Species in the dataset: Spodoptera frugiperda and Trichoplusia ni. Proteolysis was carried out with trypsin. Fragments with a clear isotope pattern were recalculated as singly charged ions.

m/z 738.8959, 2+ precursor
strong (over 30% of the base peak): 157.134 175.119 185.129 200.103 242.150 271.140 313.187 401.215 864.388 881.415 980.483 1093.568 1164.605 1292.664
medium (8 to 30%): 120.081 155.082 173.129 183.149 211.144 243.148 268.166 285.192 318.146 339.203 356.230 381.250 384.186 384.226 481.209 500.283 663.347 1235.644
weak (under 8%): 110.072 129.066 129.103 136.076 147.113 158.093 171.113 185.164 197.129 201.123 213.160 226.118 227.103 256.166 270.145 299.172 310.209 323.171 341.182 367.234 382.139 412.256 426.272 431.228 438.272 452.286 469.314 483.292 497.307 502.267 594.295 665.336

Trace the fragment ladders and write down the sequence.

The precursor ion (m/z 738.8959, charge 2+) has a neutral mass of 1475.777 Da.

y series | from C-terminus | start H2O + H+ (19.018):
y1 175.119: +156.101 = R
y3 401.215: +226.096 = possibly E + P
y4 500.283: +99.068 = V
y5 663.347: +163.064 = Y
y(n) 881.415: +218.068 = possibly A + M(+15.99), or M + S
y(n) 980.483: +99.068 = V
y(n) 1093.568: +113.085 = L/I
y(n) 1164.605: +71.037 = A
y(n) 1235.644: +71.039 = A
y(n) 1292.664: +57.020 = G
Subtract the last y ion from the whole peptide (MH+): 184.12 = possibly A + L/I

b series, N-terminal end first, starting from the mass of a proton (1.007):
b2 185.129: +184.122 = possibly A + L/I
b3 242.150: +57.021 = G
b4 313.187: +71.037 = A
b5 384.226: +71.039 = A
b6 497.307: +113.081 = L/I

Reading, N- to C-terminus: <184.122>GAALV<218.068>YV<226.096>R (unresolved stretches are given as masses). Any L could be I.

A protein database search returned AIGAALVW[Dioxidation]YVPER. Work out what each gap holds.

AI weighs 184.121, for the gap of 184.122.
W[Dioxidation] weighs 218.069, for the gap of 218.068.
PE weighs 226.095, for the gap of 226.096.
Calculated mass 1475.777 Da; observed 1475.777 Da.

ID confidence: good, 90%
What each peak is:
* 157.134 = a2
* 980.483 = y7
* 401.215 = y3
* 1292.664 = y11
* 242.150 = b3
* 1093.568 = y8
* 881.415 = y6
* 1164.605 = y9
* 864.388 = y6-NH3
* 175.119 = y1
* 185.129 = b2
* 200.103 = int GAA
* 313.187 = b4
* 663.347 = y5
* 384.186 = y3-NH3
* 285.192 = a4
* 384.226 = b5
* 500.283 = y4
* 356.230 = a5
* 481.209 = int VW[Dioxidation]Y
* 318.146 = int VW[Dioxidation]
* 1235.644 = y10
* 431.228 = int LVW[Dioxidation]
* 129.066 = int GA
* 227.103 = int PE
* 185.164 = int LV-CO
* 171.113 = int IG
* 382.139 = int W[Dioxidation]Y
* 497.307 = b6
* 256.166 = int AAL
* 469.314 = a6
* 136.076 = imm Y
* 197.129 = int VP
* 213.160 = int LV
* 594.295 = int LVW[Dioxidation]Y
* 158.093 = y1-NH3
* 502.267 = int ALVW[Dioxidation]